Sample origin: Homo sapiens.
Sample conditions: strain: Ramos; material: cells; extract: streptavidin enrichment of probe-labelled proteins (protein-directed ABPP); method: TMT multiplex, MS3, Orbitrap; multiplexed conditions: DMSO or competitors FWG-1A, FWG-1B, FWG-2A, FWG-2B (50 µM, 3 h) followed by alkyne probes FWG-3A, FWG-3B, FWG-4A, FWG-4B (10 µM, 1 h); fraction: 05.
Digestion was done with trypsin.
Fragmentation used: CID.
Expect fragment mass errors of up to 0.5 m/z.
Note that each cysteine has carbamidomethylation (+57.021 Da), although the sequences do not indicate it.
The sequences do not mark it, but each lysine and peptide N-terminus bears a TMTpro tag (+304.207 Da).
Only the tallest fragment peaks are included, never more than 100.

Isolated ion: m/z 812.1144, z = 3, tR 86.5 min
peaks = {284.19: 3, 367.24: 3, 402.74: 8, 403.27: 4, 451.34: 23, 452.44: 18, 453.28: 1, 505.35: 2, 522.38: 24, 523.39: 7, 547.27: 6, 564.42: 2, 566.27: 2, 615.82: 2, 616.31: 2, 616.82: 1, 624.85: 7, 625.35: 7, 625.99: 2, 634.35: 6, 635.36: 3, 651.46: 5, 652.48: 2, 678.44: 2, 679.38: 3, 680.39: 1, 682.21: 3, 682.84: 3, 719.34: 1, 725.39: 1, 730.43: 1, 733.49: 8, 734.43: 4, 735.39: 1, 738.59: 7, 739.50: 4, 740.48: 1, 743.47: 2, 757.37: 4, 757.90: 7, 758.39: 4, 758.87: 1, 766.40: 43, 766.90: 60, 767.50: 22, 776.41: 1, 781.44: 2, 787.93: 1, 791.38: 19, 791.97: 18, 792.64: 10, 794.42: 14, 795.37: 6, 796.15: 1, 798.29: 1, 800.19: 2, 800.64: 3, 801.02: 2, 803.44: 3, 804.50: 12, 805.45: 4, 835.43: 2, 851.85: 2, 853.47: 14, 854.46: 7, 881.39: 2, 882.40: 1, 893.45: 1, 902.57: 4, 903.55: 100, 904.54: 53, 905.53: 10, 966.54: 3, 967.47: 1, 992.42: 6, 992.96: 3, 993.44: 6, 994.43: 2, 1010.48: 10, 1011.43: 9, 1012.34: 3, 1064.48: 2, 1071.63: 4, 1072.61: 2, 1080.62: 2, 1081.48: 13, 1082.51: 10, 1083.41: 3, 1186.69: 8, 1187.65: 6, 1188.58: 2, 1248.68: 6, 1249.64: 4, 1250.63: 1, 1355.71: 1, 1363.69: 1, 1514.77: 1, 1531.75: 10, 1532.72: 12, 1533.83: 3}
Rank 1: TVEVAVPADPANLDSEAK
Match probability: 0.99
Molecular formula: C94[13C]14H178N22[15N]4O36
Theoretical neutral mass: 2433.3248 Da
Error: -1.4 ppm
From protein: Acetyl-CoA carboxylase 2 (ACACB, O00763)
Position in protein: 2103-2120
Assigned peaks: 451.34 y1 | 522.38 y2 | 523.39 y2 isotope | 624.85 y9^2 | 651.46 y3 | 652.48 y3 isotope | 733.49 b4 | 734.43 b4 isotope | 738.59 y4 | 739.50 y4 isotope | 757.37 y12-18^2 | 766.40 y12^2 | 791.38 b13^2 | 804.50 b5 | 805.45 b5 isotope | 835.43 y5-18 | 853.47 y5 | 854.46 y5 isotope | 903.55 b6 | 904.54 b6 isotope | 966.54 y6 | 967.47 y6 isotope | 1071.63 b8 | 1072.61 b8 isotope | 1080.62 y7 | 1186.69 b9 | 1187.65 b9 isotope | 1248.68 y9 | 1249.64 y9 isotope | 1363.69 y10 | 1531.75 y12